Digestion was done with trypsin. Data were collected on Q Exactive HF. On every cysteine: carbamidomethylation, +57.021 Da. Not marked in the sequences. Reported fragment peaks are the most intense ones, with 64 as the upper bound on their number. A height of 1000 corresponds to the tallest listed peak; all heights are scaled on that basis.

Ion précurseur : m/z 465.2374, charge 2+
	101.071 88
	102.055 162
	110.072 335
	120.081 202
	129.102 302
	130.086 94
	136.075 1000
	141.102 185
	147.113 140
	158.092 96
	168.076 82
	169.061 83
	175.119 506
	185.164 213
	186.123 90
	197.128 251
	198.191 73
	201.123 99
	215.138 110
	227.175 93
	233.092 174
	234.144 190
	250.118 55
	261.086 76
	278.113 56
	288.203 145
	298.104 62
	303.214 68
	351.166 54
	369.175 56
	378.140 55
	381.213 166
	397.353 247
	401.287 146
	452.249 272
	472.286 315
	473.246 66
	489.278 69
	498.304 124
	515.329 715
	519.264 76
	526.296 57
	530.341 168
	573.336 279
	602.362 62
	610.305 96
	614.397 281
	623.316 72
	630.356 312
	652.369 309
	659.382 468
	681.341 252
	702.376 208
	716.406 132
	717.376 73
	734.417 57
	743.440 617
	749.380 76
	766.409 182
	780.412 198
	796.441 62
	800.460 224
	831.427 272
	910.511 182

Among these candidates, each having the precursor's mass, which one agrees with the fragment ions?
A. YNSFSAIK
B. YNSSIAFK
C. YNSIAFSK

It is C, YNSIAFSK. Count of matched b and y ions: 4 for A, 4 for B and 7 for C.

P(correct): 0.99
What each peak is:
120.081 → imm. F
129.102 → y1-H2O+
130.086 → y1-NH3+
136.075 → imm. Y
147.113 → y1+
234.144 → y2+
250.118 → a2+
261.086 → b2-NH3+
278.113 → b2+
381.213 → y3+
452.249 → y4+
652.369 → y6+
749.380 → y7-NH3+
766.409 → y7+
Likely interfering peptide: QGEVNLIR [z=2] - y1+ 175.119, y2+ 288.203, y3+ 401.287, y4+ 515.329, y5+ 614.397, y6+ 743.440, y7+ 800.460